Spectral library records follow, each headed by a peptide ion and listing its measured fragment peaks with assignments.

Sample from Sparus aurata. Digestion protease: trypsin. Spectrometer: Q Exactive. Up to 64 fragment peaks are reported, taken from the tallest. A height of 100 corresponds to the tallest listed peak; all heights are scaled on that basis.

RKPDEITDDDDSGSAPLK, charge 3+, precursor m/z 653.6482
<pre>
144.405;12.2,
147.113;49.6 y1,
150.662;11.0,
163.267;12.8,
175.119;25.0,
183.149;16.7,
185.056;18.5,
185.165;15.4,
188.755;13.4,
200.139;19.9,
209.345;12.2,
213.087;17.2 int. PD,
217.082;13.7 int. TD,
217.665;11.1,
226.082;23.0,
227.102;24.8,
260.197;19.9 y2,
283.177;21.9,
315.166;15.1,
318.148;12.5,
356.211;76.0,
357.249;100.0 y3,
370.209;21.3 b6(2+),
376.154;13.9,
396.236;24.1,
428.286;14.2 y4,
437.661;12.3,
442.239;14.6,
477.343;12.1,
478.246;21.0 b8(2+),
481.209;13.0,
482.260;14.3,
497.283;45.8 b4,
572.339;34.6 y6,
593.273;15.0 b10(2+),
608.281;46.2,
609.821;24.4,
611.314;14.3,
626.325;64.8 b5,
645.295;34.7,
659.372;42.3 y7,
711.410;17.9 a6,
721.365;35.5,
727.373;19.0,
739.408;31.7 b6,
759.361;30.7,
774.398;28.8 y8,
786.243;16.3,
822.413;34.7,
889.425;28.4 y9,
894.418;27.8,
950.469;15.5,
992.506;15.2,
1004.451;57.0 y10,
1047.486;18.6,
1064.508;20.8,
1107.535;27.4,
1119.475;63.3 y11,
1179.551;19.9,
1220.526;47.6 y12,
1404.807;16.9,
1540.465;14.9,
1768.984;23.7,
1924.261;15.6
</pre>
Est. probability: 0.99

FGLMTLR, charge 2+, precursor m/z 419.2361
<pre>
70.758;7.2,
71.086;7.3,
81.432;6.7,
84.526;6.8,
84.877;7.5,
86.097;55.0 imm(L/I),
88.406;5.9,
92.487;14.7,
109.774;7.1,
117.216;6.1,
120.081;100.0 imm(F),
144.407;10.1,
145.955;6.4,
175.119;8.4 y1,
177.102;12.8 a2,
180.516;6.6,
188.893;6.7,
205.097;11.2 b2,
267.003;8.2,
311.802;6.8,
376.773;6.4,
389.250;14.4 y3,
421.394;8.8,
484.271;7.4,
498.443;6.9,
520.290;20.7 y4,
577.882;9.6,
652.335;7.6,
690.396;14.7 y6,
786.212;9.6
</pre>
Est. probability: 0.95